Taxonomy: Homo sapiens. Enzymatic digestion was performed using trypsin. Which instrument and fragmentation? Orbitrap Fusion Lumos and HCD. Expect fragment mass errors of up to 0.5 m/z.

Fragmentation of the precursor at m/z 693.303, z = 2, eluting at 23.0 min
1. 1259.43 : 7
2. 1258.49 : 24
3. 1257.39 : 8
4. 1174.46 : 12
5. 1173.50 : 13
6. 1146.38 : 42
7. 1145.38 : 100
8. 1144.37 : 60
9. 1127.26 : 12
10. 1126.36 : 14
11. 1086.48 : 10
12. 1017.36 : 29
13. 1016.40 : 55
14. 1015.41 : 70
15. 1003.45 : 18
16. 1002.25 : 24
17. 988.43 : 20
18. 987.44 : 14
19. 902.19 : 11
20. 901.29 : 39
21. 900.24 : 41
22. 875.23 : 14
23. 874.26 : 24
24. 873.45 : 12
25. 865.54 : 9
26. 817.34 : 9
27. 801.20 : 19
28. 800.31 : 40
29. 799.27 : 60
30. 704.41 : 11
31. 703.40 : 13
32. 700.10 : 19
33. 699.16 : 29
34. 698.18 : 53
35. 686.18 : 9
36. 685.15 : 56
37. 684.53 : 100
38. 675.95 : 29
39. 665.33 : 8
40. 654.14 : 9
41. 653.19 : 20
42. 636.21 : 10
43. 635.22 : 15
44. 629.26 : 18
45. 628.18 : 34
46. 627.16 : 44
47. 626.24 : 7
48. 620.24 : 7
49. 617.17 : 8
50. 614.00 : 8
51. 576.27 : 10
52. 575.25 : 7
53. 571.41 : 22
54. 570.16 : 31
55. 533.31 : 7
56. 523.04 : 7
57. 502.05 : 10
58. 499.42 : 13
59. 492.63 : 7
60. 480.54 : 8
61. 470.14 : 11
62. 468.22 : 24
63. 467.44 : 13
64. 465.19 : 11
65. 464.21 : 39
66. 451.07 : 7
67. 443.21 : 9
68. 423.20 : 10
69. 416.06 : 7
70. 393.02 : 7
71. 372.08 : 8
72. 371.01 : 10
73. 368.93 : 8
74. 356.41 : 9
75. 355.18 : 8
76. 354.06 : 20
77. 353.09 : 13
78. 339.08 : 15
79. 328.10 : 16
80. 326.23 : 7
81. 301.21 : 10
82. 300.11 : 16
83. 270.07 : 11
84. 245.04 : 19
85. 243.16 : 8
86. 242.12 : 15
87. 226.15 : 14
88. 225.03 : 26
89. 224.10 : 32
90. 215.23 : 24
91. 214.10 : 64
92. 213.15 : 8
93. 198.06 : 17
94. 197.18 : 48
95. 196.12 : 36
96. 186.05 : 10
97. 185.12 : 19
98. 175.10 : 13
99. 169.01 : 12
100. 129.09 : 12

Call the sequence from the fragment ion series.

The 2+ precursor at m/z 693.303 corresponds to a neutral mass of 1384.591 Da.

y fragments, read from the C-terminus, starting with one water and one proton (19.018):
y1 175.10: +156.08 = R
y? 464.21: +289.11 = a gap that could be C(+57.02) + E
y? 627.16: +162.95 = Y
y? 698.18: +71.02 = A
y? 799.27: +101.09 = T
y? 900.24: +100.97 = T
y? 1015.41: +115.17 = D
y? 1144.37: +128.96 = E
y? 1257.39: +113.02 = L/I
Interval from the last y ion to the full peptide (MH+): 128.21 = K/Q

From a start of one proton (1.007), the b ions read from the N-terminal end:
b2 242.12: +241.11 = a gap that could be K/Q + L/I
b3 371.01: +128.89 = E

So far the sequence reads (K/Q)LEDTTAY<gap 289.11>R, with masses in place of the unread parts. Read L as L or I.

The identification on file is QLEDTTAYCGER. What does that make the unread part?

The gap of 289.11 is CGE, calculated 289.073.
Calculated mass 1384.593 Da; observed 1384.591 Da.

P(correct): 99%
Assignments: 175.10: y1, 214.10: a2, 224.10: b2-H2O, 242.12: b2, 353.09: b3-H2O, 354.06: b3-NH3, 371.01: b3, 464.21: y4, 465.19: y4 isotope, 468.22: b4-H2O, 570.16: b5-NH3, 620.24: y11-H2O^2, 627.16: y5, 684.53: parent-H2O^2, 698.18: y6, 699.16: y6 isotope, 799.27: y7, 800.31: y7 isotope, 900.24: y8, 1015.41: y9, 1016.40: y9 isotope, 1126.36: y10-H2O, 1127.26: y10-H2O isotope, 1144.37: y10, 1257.39: y11